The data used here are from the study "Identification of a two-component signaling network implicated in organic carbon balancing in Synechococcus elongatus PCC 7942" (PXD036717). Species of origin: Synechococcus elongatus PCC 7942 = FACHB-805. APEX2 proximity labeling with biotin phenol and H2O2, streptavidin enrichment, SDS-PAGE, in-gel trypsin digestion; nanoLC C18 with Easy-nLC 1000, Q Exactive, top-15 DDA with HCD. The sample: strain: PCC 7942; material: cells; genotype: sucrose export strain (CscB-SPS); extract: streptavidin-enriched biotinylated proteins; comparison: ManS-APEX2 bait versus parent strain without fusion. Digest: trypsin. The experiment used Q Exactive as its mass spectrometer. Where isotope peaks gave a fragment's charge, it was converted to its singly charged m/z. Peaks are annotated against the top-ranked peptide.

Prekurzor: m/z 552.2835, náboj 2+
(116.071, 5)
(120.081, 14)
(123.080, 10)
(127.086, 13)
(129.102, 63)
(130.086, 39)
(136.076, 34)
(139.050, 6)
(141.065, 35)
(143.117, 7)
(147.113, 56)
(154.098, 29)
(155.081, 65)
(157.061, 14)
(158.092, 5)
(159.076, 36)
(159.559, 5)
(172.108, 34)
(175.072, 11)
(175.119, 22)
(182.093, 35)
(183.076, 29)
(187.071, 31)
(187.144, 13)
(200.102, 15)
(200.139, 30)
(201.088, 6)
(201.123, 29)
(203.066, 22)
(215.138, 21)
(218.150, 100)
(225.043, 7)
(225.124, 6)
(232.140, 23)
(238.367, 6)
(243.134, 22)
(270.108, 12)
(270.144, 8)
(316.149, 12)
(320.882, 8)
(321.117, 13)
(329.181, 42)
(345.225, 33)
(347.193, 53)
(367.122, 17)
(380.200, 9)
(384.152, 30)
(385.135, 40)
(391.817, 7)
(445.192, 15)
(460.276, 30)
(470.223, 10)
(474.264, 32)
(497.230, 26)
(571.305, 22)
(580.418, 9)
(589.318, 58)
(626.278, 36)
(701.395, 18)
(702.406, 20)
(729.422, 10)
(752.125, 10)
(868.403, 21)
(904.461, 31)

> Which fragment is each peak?
129.102 y1-H2O | 130.086 y1-NH3 | 141.065 internal-AS-H2O | 147.113 y1 | 159.076 internal-AS | 172.108 a2 | 175.072 internal-SD-CO | 182.093 b2-H2O | 183.076 b2-NH3 | 200.102 b2 | 200.139 y2-H2O | 201.088 internal-EA | 201.123 y2-NH3 | 203.066 internal-SD | 215.138 internal-IE-CO | 218.150 y2 | 225.124 internal-IE-H2O | 243.134 internal-IE | 270.108 b3-NH3 | 316.149 internal-SDI | 329.181 y3-H2O | 347.193 y3 | 384.152 b4-H2O | 385.135 b4-NH3 | 445.192 internal-SDIE | 460.276 y4 | 497.230 b5-H2O | 571.305 y5-H2O | 589.318 y5 | 626.278 b6-H2O | 702.406 y6 | 868.403 b8-H2O | 904.461 y8

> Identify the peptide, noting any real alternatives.
#1 QASDIEIEAK - 0.99

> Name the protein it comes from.
ATP-dependent Clp protease proteolytic subunit 3 (clpP3, Q9L4P3), residues 136 to 145.